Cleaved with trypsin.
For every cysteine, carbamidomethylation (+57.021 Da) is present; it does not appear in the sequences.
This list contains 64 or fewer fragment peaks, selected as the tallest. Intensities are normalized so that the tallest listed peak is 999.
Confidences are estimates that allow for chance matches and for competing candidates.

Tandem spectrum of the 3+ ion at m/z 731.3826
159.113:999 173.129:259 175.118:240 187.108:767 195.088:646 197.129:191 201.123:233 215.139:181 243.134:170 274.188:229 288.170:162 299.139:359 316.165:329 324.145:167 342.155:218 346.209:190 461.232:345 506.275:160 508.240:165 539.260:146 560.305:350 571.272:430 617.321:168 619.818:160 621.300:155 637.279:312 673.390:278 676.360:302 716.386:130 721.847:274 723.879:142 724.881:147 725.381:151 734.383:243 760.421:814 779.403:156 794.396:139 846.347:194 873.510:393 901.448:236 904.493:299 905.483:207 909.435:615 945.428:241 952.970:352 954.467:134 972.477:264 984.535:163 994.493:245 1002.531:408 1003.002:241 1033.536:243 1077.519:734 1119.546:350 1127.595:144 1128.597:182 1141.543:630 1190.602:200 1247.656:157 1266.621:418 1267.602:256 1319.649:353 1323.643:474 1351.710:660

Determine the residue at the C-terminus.
Lysine (K)

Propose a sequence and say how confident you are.
1. TVVEHVEDPALEISLVDAQK, 0.90

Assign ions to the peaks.
y3 (346.209) | y4 (461.232) | y5 (560.305) | y6 (673.390) | y7 (760.421) | y8 (873.510) | y9 (1002.531) | b2 (201.123) | b7 (794.396) | b8 (909.435) | b10 (1077.519) | b10++ (539.260) | b11 (1190.602) | b12 (1319.649) | y9-H2O (984.535) | a2 (173.129) | precursor-H2O+++ (725.381)

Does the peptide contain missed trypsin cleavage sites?
It has none.

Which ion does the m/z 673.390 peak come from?
m/z 673.390 = y6; the last 6 residues (LVDAQK), charge 1+.

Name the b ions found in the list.
b2, b7, b8, b10, b11 and b12.

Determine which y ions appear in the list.
y3, y4, y5, y6, y7, y8 and y9.